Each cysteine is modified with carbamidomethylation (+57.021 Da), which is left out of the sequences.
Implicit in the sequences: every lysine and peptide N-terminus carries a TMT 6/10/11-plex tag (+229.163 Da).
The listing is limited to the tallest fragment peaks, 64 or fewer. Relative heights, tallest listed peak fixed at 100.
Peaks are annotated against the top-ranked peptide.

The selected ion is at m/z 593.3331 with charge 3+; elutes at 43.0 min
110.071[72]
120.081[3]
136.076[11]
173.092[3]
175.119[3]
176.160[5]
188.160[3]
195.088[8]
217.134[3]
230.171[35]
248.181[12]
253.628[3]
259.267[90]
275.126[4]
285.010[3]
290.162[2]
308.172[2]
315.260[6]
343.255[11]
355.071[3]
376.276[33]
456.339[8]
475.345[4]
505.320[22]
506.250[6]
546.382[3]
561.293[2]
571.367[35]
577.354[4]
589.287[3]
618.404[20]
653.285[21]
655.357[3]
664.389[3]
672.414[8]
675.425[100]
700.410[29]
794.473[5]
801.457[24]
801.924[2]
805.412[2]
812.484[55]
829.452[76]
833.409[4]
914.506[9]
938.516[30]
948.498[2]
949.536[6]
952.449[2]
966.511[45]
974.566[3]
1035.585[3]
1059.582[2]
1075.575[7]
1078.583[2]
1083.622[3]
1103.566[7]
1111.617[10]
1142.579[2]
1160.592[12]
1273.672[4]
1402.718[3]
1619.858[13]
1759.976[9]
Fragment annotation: 376.28: y1 | 505.32: y2 | 618.40: y3 | 675.43: y4 | 812.48: y5 | 949.54: y6 | 1078.58: y7 | 343.26: b1 | 456.34: b2 | 571.37: b3 | 700.41: b4 | 829.45: b5 | 966.51: b6 | 1103.57: b7 | 1160.59: b8 | 1273.67: b9 | 1402.72: b10 | 794.47: y5-H2O | 948.50: b6-H2O | 1142.58: b8-H2O | 315.26: a1 | 672.41: a4 | 801.46: a5 | 938.52: a6 | 1075.58: a7 | 195.09: internal HG | 275.13: internal HH | 308.17: internal HGL | 110.07: Imm-H | 230.17: cleaved tag
Putative peptide: LLDEEHHGLEK (confidence 99%)
PTMs: only the fixed ones
Formula: C73[13C]8H130N18[15N]2O24
Calculated mass: 1776.9776 Da
Precursor mass error: -0.1 ppm
Bonds covered: 10 of 10
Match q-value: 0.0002
Species: Bacillus subtilis

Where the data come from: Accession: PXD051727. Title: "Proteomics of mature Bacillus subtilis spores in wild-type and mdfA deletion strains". The sample was obtained from Bacillus subtilis PY79. Sample details: strain: PY79; material: mature spores; extract: high pH reversed-phase peptide fraction; fraction: 2. The digestion used trypsin. Data acquired on Orbitrap Fusion.